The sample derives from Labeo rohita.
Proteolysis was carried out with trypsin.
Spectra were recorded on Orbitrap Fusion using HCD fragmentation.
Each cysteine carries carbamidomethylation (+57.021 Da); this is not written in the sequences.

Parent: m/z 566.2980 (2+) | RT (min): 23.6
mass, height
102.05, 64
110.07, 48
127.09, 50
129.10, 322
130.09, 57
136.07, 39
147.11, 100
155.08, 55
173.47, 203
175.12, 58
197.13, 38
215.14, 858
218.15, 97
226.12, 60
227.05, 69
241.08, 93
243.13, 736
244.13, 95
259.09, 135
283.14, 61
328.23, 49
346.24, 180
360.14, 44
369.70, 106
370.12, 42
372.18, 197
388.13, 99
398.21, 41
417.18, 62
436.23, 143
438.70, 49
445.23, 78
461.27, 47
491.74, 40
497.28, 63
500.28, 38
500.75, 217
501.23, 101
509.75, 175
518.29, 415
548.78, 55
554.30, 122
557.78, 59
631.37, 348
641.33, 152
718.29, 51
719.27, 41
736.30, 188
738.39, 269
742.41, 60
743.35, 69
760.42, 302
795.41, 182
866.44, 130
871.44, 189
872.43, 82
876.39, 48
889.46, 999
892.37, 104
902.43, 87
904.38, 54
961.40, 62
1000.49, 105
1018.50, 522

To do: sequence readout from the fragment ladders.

With a charge of 2+, the precursor at m/z 566.2980 amounts to 1130.581 Da as a neutral molecule.

y-ion series, C-terminus onward, starting at 19.018 (water plus a proton):
y1 147.11: +128.09 = K
y2 218.15: +71.04 = A
y3 346.24: +128.09 = K
y4 461.27: +115.03 = D
y5 518.29: +57.02 = G
y6 631.37: +113.08 = L/I
y7 760.42: +129.05 = E
y8 889.46: +129.04 = E
y9 1018.50: +129.04 = E
Remaining mass between the last y ion and MH+: 113.09 = L/I

b-ion ladder, read starting at the N-terminus, from a single proton (1.007):
b2 243.13: +242.12 = a gap consistent with E + L/I, or K + N
b3 372.18: +129.05 = E

IEEELGDKAK is the matched peptide, and its calculated mass is 1130.582 Da. The mass differences alone cannot distinguish L from I.

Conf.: 99%
Fragment annotation: 889.46 is y8, 215.14 is a2, 243.13 is b2, 1018.50 is y9, 518.29 is y5, 631.37 is y6, 129.10 is y1-H2O, 760.42 is y7, 500.75 is y9-H2O 2+, 372.18 is b3, 871.44 is y8-H2O, 346.24 is y3, 509.75 is y9 2+, 436.23 is y8-H2O 2+, 259.09 is EE internal, 1000.49 is y9-H2O, 147.11 is y1, 388.13 is EEE internal, 218.15 is y2, 241.08 is EE-H2O internal, 872.43 is y8-NH3, 445.23 is y8 2+, 102.05 is immonium E, 742.41 is y7-H2O, 557.78 is prec-NH3 2+, 130.09 is y1-NH3, 461.27 is y4, 370.12 is EEE-H2O internal, 500.28 is y5-H2O